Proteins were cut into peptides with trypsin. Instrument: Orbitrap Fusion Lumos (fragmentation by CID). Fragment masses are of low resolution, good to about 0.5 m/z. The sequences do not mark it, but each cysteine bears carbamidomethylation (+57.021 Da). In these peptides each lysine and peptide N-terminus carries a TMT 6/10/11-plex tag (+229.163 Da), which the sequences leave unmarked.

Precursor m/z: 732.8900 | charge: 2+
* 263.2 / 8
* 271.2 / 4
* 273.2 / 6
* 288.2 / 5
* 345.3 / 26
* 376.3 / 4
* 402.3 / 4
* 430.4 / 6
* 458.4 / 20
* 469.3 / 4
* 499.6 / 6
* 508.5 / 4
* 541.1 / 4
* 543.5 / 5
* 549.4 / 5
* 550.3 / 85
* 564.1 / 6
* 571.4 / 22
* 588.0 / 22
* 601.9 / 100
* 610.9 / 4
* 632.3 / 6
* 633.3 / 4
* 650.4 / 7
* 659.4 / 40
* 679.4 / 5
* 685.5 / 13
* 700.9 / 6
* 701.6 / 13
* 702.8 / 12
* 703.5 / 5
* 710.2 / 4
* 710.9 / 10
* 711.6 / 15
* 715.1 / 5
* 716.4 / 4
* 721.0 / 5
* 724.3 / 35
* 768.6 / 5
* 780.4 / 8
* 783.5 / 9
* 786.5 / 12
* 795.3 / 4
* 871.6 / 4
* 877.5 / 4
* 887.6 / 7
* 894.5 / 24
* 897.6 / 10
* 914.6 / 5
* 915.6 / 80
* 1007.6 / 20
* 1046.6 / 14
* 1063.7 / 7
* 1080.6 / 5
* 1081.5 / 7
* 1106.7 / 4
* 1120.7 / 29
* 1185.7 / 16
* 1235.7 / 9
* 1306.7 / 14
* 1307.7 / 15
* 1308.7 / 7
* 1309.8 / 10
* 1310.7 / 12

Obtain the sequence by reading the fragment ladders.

Converting the precursor at m/z 732.8900 (2+) to neutral mass gives 1463.765 Da.

y series, read from the C-terminus, starting from water plus a proton (19.018):
y2 263.2: +244.2 = a gap that may be D + E, or F + P, or L/I + M, or M(+15.99) + P (this step gives no order)
y4 550.3: +287.1 = a gap that may be M + R, or T + W (this step gives no order)
y5 679.4: +129.1 = E
y6 780.4: +101.0 = T
y7 894.5: +114.1 = N
y8 1007.6: +113.1 = L/I
y9 1120.7: +113.1 = L/I
Whole peptide (MH+) minus the last y ion: 344.1 = D with the terminal +229.16

Series: b; read from: N-terminus; start: a proton (1.007):
b1 345.3: +344.3 = D with the terminal +229.16
b2 458.4: +113.1 = L/I
b3 571.4: +113.0 = L/I
b4 685.5: +114.1 = N
b5 786.5: +101.0 = T
b6 915.6: +129.1 = E
b7 1046.6: +131.0 = M
Step from the last b ion to MH+ less water: 400.2 = a stretch that the mass alone does not identify

Given the precursor mass, the b ion at 1046.6 and the y ion at 263.2 break bonds that are 156.0 apart: R

That gives DLLNTEMR[244.2 Da]; these steps do not settle the rest. L = Leu or Ile.

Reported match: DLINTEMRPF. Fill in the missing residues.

The gap of 244.2 is PF, calculated 244.121.
The peptide's calculated mass is 1463.765 Da.

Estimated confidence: 99%
Peak assignments: 263.2 = y2+, 345.3 = b1+, 402.3 = y3-NH3+, 430.4 = a2+, 458.4 = b2+, 543.5 = a3+, 550.3 = y4+, 571.4 = b3+, 601.9 = b8++, 679.4 = y5+, 685.5 = b4+, 724.3 = prec-H2O++, 768.6 = b5-H2O+, 780.4 = y6+, 786.5 = b5+, 877.5 = y7-NH3+, 887.6 = a6+, 894.5 = y7+, 897.6 = b6-H2O+, 915.6 = b6+, 1007.6 = y8+, 1046.6 = b7+, 1120.7 = y9+, 1185.7 = b8-NH3+